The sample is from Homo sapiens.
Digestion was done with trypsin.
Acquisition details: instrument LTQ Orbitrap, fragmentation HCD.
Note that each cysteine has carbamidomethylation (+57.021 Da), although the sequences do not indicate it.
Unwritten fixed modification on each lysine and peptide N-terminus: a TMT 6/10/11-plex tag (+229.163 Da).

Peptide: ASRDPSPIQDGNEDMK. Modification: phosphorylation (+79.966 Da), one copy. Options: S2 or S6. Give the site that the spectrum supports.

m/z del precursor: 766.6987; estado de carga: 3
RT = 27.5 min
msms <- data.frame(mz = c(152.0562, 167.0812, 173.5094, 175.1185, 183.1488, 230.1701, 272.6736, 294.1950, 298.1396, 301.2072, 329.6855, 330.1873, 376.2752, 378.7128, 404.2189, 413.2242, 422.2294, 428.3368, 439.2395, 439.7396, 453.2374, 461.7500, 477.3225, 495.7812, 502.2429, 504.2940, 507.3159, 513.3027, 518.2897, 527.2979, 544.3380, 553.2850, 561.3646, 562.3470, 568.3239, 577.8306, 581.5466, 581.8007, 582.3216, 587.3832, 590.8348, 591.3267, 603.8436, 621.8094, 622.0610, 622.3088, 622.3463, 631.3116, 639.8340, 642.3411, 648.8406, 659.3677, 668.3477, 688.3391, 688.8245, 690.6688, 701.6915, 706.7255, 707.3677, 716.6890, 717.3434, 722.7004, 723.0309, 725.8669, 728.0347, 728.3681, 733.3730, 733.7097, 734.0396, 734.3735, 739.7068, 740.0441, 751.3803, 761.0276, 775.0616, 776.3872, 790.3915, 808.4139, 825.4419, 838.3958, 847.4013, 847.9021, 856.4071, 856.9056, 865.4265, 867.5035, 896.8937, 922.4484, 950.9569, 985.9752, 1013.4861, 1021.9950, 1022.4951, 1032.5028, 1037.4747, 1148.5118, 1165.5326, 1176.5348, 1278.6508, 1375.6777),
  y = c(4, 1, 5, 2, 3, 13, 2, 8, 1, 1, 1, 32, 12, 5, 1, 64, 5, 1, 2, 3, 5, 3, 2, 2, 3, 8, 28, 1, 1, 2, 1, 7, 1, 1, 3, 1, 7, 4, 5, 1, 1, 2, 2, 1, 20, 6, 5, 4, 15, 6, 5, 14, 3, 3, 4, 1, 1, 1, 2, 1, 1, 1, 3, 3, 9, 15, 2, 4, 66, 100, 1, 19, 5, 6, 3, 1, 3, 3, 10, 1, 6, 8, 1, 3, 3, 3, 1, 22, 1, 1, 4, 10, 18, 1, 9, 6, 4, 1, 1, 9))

The site is S6: ASRDPS[Phospho]PIQDGNEDMK. Supporting ion data: b4(2+) at 330.1873, b5(2+) at 378.7128 and b4 at 659.3677. Fit: S6, not S2.

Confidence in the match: 0.99
Marked peaks:
734.3735 → prec-H3PO4(3+) isotope
734.0396 → prec-H3PO4(3+)
413.2242 → b6-H3PO4(2+)
330.1873 → b4(2+)
507.3159 → y2
922.4484 → y6
639.8340 → b10-H3PO4(2+)
659.3677 → b4
230.1701 → tag ion
376.2752 → y1
825.4419 → b6-H3PO4
1375.6777 → y10
1037.4747 → y7
761.0276 → prec-NH3(3+)
622.3088 → b9-H2O(2+)
642.3411 → b4-NH3
1148.5118 → y8-NH3
751.3803 → y4
582.3216 → b9-H3PO4(2+)
378.7128 → b5(2+)
622.3463 → y3
1165.5326 → y8
688.8245 → b10(2+)
631.3116 → b9(2+)
865.4265 → y5
668.3477 → b11-H3PO4(2+)
461.7500 → b7-H3PO4(2+)
688.3391 → y10(2+)
272.6736 → b3(2+)
733.3730 → y4-H2O
1278.6508 → b10-H3PO4
518.2897 → b8-H3PO4(2+)
301.2072 → b1
544.3380 → b3